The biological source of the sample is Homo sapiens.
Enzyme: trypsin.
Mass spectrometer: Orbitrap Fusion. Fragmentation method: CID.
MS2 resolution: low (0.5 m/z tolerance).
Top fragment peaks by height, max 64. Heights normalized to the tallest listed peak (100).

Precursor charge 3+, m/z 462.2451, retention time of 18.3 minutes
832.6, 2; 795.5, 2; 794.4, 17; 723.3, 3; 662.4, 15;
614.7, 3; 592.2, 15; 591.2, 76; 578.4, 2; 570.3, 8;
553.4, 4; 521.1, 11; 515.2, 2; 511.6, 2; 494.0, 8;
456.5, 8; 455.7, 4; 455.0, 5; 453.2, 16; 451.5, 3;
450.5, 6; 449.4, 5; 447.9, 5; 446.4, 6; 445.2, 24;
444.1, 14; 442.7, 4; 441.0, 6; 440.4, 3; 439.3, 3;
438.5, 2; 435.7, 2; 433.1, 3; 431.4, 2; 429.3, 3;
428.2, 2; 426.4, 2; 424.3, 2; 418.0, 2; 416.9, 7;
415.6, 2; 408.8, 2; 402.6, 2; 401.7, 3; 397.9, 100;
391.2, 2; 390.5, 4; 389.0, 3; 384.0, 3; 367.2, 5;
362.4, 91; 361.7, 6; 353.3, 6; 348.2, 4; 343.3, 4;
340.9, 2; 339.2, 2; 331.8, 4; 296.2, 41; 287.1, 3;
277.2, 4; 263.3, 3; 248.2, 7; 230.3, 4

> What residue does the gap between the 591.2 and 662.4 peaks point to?
Observed 71.2, residue mass 71.0, matched to alanine (A).

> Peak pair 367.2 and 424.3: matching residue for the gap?
The two peaks differ by 57.1; this matches glycine (G), residue mass 57.0.

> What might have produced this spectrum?
#1 [TMT6plex]-HGEK[Acetyl]APMTSR	0.99

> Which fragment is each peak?
296.2,y5++
362.4,b4++
367.2,b1
397.9,b5++
424.3,b2
456.5,parent-H2O+++
591.2,y5
592.2,y5 M+1
662.4,y6
723.3,b4
794.4,b5
795.5,b5 M+1